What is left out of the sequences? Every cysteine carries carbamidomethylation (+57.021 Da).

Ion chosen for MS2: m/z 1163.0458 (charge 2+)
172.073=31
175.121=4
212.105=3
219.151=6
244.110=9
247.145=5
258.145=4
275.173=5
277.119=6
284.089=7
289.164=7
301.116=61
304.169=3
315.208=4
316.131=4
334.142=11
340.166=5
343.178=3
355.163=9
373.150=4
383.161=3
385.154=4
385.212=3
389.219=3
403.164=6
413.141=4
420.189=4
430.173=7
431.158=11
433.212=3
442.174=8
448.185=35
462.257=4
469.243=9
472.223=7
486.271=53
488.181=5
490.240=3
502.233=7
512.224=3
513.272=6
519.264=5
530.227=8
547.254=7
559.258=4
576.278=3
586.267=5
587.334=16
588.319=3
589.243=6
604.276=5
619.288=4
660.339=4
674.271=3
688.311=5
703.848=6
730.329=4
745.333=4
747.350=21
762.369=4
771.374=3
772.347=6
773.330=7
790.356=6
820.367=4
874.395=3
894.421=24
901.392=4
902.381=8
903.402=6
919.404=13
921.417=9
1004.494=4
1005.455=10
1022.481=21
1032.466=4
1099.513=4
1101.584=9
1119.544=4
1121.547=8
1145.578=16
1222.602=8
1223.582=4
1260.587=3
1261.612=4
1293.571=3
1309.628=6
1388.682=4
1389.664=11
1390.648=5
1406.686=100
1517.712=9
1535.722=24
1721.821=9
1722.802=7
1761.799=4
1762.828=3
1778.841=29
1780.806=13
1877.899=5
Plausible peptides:
#1 NGEFVGWEPSTVQFCTPNQK [99%]
PTMs: only the fixed ones
Molecular formula: C103H149N27O33S
Precursor mass error: +10.3 ppm
Bonds covered: 16 of 19
Source protein: Angiotensin-converting enzyme (B9X255)
Taxon: Bombyx mori
Measured neutral mass: 2324.077 Da
Order not shown by the fragments: N1-G2, C15-T16, Q19-K20
Marked peaks:
  172.073 b2
  212.105 int. PN
  219.151 int. FV-CO
  244.110 int. GW
  247.145 int. FV
  258.145 y2-NH3
  275.173 y2
  277.119 int. EF
  284.089 b3-NH3
  301.116 b3
  304.169 int. FVG
  316.131 int. WE
  334.142 int. GEF
  340.166 int. PNQ
  343.178 int. VGW
  373.150 int. GWE
  385.212 int. PSTV
  389.219 y3
  420.189 a4
  430.173 b4-H2O
  431.158 b4-NH3
  433.212 int. GEFV
  448.185 b4
  469.243 y4-NH3
  472.223 int. VGWE
  486.271 y4
  513.272 int. PSTVQ
  519.264 a5
  530.227 b5-NH3
  547.254 b5
  576.278 a6
  586.267 b6-H2O
  604.276 b6
  660.339 int. PSTVQF
  703.848 y12++
  730.329 y6-NH3
  747.350 y6
  772.347 b7-H2O
  773.330 b7-NH3
  790.356 b7
  894.421 y7
  901.392 b8-H2O
  902.381 b8-NH3
  919.404 b8
  1005.455 y8-NH3
  1022.481 y8
  1121.547 y9
  1222.602 y10
  1309.628 y11
  1388.682 y12-H2O
  1389.664 y12-NH3
  1406.686 y12
  1517.712 y13-H2O
  1535.722 y13
  1721.821 y14
  1761.799 y15-NH3
  1778.841 y15
  1877.899 y16

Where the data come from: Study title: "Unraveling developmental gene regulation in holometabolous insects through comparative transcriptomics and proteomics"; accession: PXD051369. The sample analysed here came from Bombyx mori. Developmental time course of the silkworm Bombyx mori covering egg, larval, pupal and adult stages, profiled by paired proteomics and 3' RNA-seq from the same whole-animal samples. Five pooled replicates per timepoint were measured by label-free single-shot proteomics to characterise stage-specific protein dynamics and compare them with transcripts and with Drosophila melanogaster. Sample details: material: whole animal; time: egg, freshly laid (white); stage: egg. Enzymatic digestion was performed using trypsin. Instrument: Orbitrap Exploris 480 (fragmentation by HCD).